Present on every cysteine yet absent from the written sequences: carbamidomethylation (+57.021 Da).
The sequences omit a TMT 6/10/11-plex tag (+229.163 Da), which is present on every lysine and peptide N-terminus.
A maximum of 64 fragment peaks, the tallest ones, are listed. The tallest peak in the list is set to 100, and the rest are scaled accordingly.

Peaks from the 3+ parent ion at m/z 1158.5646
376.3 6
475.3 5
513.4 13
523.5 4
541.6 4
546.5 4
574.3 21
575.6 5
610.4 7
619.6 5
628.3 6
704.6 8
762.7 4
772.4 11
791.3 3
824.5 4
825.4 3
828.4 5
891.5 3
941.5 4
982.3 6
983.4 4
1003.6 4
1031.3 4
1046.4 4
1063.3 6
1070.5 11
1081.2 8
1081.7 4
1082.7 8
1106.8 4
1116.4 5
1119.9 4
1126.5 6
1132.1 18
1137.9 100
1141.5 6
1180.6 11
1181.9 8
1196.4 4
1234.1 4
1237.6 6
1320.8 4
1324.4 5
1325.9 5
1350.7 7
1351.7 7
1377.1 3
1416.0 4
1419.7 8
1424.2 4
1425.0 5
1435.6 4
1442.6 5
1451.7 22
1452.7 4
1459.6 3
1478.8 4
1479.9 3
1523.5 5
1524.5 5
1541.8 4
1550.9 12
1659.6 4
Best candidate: GSEYFCYDLSQNPIQSSSDEITLSFK
Confidence in the match: fairly confident
Also possible: -
Molecular formula: C148[13C]8H235N33[15N]2O52S
Calculated mass: 3472.6750 Da
Matched intensity: 36%
From protein: Neurexin-1 (Nrxn1, Q9CS84)
Taxon: Mus musculus
Neutral mass: 3472.672 Da
Residues whose order the peaks leave open: G1-S2, E3-S10, Q11-Q15, D19-I21, T22-L23
Peak annotations: 376.3 = y1 | 475.3 = a3 | 523.5 = y2 | 610.4 = y3 | 824.5 = y5 | 1137.9 = b18-H2O²⁺ | 1181.9 = y8 | 1442.6 = y11 | 1451.7 = b10 | 1452.7 = b10+i | 1550.9 = y24²⁺

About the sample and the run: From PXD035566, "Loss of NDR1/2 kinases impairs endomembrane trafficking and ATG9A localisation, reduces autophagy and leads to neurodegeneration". The origin of the sample is Mus musculus. The study asks how loss of the kinases NDR1 and NDR2 in neurons affects brain proteostasis, endocytosis and autophagy. Hippocampi from five neuron-specific Ndr1/2 double knockout mice and five control littermates at postnatal day 20 were TMT 10-plex labelled and analysed for total proteome and phosphoproteome. Only two runs are deposited: one high-pH fraction of the total proteome acquired with two fragmentation methods. The sample was digested using trypsin. Recorded with CID fragmentation (instrument: Orbitrap Eclipse). Fragment tolerance: 0.5 m/z.